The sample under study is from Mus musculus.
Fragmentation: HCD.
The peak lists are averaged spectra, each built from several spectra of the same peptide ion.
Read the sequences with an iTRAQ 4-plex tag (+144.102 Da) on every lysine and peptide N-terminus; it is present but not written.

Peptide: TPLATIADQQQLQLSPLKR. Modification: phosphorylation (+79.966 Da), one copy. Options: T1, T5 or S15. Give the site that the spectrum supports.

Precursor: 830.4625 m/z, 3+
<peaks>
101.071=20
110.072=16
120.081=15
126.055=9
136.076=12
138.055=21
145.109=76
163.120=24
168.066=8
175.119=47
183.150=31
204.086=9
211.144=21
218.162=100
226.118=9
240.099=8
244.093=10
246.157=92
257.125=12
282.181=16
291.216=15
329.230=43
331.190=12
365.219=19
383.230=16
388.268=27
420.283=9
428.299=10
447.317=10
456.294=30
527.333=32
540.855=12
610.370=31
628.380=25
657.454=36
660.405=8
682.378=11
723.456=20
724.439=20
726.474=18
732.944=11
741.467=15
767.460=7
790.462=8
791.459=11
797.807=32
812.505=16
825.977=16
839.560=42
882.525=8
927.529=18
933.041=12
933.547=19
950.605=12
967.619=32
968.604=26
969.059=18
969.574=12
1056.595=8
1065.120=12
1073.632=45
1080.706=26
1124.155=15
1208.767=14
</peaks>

The observation of b5 at 628.380, b7 at 812.505 and b8 at 927.529 is consistent with S15 and inconsistent with T5. Placement on S15 fits b1 at 246.157, b3 at 456.294 and b4 at 527.333; placement on T1 does not. Result: site S15, TPLATIADQQQLQLS[Phospho]PLKR.

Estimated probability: 99%
Assigned peaks:
| m/z | ion |
|---|---|
| 101.071 | immonium Q |
| 145.109 | tag ion |
| 175.119 | y1 |
| 183.150 | internal PL-CO |
| 211.144 | internal PL |
| 218.162 | a1 |
| 244.093 | internal DQ |
| 246.157 | b1 |
| 257.125 | internal QQ |
| 282.181 | internal PLA |
| 329.230 | y4^2 |
| 383.230 | internal PLAT |
| 420.283 | y6-H3PO4^2 |
| 428.299 | a3 |
| 447.317 | y2 |
| 456.294 | b3 |
| 527.333 | b4 |
| 540.855 | y8-H3PO4^2 |
| 610.370 | b5-H2O |
| 628.380 | b5 |
| 657.454 | y4 |
| 723.456 | b6-H2O |
| 726.474 | y5-H3PO4 |
| 732.944 | y11-H3PO4^2 |
| 741.467 | b6 |
| 790.462 | y12-H3PO4^2 |
| 797.807 | precursor-H3PO4^3 |
| 812.505 | b7 |
| 825.977 | y13-H3PO4^2 |
| 839.560 | y6-H3PO4 |
| 882.525 | y14-H3PO4^2 |
| 927.529 | b8 |
| 933.041 | y15-H3PO4^2 |
| 933.547 | y15-H3PO4^2 iso1 |
| 967.619 | y7-H3PO4 |
| 1073.632 | y18-H3PO4^2 |
| 1080.706 | y8-H3PO4 |
| 1208.767 | y9-H3PO4 |